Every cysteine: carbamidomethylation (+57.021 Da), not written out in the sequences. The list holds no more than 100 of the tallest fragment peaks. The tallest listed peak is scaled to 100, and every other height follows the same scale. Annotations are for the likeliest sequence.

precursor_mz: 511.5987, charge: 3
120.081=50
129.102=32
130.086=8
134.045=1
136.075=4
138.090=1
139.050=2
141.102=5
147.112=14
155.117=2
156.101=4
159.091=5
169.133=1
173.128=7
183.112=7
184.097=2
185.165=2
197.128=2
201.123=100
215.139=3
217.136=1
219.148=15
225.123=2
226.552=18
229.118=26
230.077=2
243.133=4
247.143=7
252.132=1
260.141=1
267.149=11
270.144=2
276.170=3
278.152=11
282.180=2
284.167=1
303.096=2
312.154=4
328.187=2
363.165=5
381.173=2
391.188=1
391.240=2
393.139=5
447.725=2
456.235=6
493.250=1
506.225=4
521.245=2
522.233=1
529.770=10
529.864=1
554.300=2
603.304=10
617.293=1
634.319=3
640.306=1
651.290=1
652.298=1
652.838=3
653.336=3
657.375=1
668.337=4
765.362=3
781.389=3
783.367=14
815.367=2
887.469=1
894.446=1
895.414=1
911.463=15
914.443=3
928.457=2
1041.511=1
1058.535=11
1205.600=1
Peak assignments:
y1 +K 147.112
y2 +M 278.152
y3 +L 391.240
y4 +Y 554.300
y5 +N 668.337
y6 +D 783.367
y7 +K 911.463
y7 2+ 456.235
y8 +F 1058.535
y8 2+ 529.770
y9 +F 1205.600
y9 2+ 603.304
y10 2+ +V 652.838
b2 +DL 229.118
b3 +V 328.187
y1-H2O 129.102
y1-NH3 130.086
y2-H2O 260.141
y6-H2O 765.362
y7-NH3 2+ 447.725
y8-NH3 1041.511
a2 201.123
internal VF-CO 219.148
internal DN 230.077
internal VF 247.143
internal FK 276.170
internal DNY 393.139
internal DNYL 506.225
imm(F) 120.081
imm(Y) 136.075
y10 2+ isotope 653.336
Candidate: DLVFFKDNYLMK (0.99)
Calculated monoisotopic mass: 1531.7745 Da
Bonds covered: 10 of 11
Protein: YeeE/YedE family protein (CBS1_01885, A0ABX5QQ89)
Protein positions: 29-40
Order not shown by the fragments: D1-L2

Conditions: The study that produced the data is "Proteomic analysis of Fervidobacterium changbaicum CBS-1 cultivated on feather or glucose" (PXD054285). The sample originates from Fervidobacterium changbaicum. Conditions of this sample: strain: CBS-1; genome: CP026721. The proteins had been digested by trypsin. Instrument for these spectra: Orbitrap Exploris 480.